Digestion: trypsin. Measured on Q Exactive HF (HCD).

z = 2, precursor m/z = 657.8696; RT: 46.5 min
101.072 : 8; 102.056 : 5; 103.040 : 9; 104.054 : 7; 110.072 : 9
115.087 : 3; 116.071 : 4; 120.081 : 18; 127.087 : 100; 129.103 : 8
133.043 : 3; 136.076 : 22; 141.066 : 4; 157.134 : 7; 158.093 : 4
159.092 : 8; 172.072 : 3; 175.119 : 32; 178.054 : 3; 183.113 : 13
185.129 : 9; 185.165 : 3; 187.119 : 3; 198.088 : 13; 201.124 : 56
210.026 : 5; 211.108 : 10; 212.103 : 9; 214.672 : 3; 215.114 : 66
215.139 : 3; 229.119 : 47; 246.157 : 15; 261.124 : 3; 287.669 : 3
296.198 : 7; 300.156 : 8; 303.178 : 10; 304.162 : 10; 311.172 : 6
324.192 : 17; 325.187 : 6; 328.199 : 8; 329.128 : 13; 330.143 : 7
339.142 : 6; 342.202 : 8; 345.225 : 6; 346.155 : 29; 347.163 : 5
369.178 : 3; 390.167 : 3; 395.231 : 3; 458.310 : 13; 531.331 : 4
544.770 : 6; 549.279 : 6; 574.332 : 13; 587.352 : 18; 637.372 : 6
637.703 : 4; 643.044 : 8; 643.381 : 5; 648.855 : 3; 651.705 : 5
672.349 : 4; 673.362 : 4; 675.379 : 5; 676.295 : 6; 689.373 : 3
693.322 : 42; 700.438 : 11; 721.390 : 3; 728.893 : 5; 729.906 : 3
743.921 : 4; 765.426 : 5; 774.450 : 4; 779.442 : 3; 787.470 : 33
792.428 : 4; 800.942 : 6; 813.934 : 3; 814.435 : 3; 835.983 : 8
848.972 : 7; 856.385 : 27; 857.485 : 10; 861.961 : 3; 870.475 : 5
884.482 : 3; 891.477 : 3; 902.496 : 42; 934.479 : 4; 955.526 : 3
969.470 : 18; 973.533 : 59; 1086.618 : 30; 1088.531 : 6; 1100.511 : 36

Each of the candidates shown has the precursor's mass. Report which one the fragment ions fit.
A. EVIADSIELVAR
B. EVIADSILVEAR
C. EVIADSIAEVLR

Best fit: A
Series b and y, matched ions: 12 for A, 10 for B and 9 for C.

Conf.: high
Labelled peaks: 102.056 is a1, 158.093 is y1-NH3, 175.119 is y1, 201.124 is a2, 211.108 is b2-H2O, 229.119 is b2, 246.157 is y2, 300.156 is int. IAD, 324.192 is b3-H2O, 328.199 is y3-NH3, 342.202 is b3, 345.225 is y3, 395.231 is b4-H2O, 458.310 is y4, 587.352 is y5, 700.438 is y6, 787.470 is y7, 884.482 is y8-H2O, 902.496 is y8, 955.526 is y9-H2O, 973.533 is y9, 1086.618 is y10